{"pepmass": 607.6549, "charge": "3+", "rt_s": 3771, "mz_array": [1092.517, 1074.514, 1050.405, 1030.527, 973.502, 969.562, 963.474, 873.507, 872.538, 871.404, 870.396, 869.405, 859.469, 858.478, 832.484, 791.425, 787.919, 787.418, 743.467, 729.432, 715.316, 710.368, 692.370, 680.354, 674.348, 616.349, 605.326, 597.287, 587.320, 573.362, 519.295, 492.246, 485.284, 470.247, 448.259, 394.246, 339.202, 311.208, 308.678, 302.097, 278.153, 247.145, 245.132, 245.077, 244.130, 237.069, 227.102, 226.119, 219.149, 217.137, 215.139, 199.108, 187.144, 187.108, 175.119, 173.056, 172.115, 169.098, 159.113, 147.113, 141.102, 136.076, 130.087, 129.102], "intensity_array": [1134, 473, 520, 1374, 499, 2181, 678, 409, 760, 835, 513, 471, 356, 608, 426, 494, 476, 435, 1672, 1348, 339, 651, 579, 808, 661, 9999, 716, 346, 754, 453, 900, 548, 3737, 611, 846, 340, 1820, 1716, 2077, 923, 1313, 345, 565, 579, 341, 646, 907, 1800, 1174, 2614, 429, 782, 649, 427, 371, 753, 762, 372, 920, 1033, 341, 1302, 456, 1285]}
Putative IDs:
  DKFTISVGDELPAGIMK (near certain, 99%)
Modifications: none | Formula: C81H133N19O26S | Mass error: +2.1 ppm | Explained intensity: 65% | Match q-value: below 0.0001 | Neutral mass: 1819.943 Da | Residues the ladder does not order: D1-K2, F3-T4, G14-I15
Fragment ions: 147.113 y1, 278.153 y2, 448.259 y4, 519.295 y5, 616.349 y6, 308.678 y6++, 729.432 y7, 858.478 y8, 973.502 y9, 1030.527 y10, 244.130 b2, 492.246 b4, 605.326 b5, 692.370 b6, 791.425 b7, 963.474 b9, 1092.517 b10, 129.102 y1-H2O, 130.087 y1-NH3, 226.119 b2-H2O, 227.102 b2-NH3, 587.320 b5-H2O, 674.348 b6-H2O, 1074.514 b10-H2O, 141.102 internal PA-CO, 159.113 internal SV-CO, 169.098 internal PA, 173.056 internal GD, 187.108 internal SV, 187.144 internal TI-CO, 215.139 internal TI, 217.137 internal IM-CO, 245.077 internal DE, 245.132 internal IM, 302.097 internal GDE, 339.202 internal LPAG, 470.247 internal PAGIM

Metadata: Species: Maribacter sp. MAR_2009_72. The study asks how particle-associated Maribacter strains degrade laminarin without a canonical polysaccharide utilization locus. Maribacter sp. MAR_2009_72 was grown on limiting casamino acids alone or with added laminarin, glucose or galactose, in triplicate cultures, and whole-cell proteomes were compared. The sample: strain: MAR_2009_72 (DSM 29384); material: cells; medium: HaHa_100V with 0.3 g/L casamino acids; treatment: galactose; dose: 2 g/L; time: harvest at OD600 0.25. enzyme=trypsin. Precursors were fragmented using HCD; instrument: Q Exactive HF.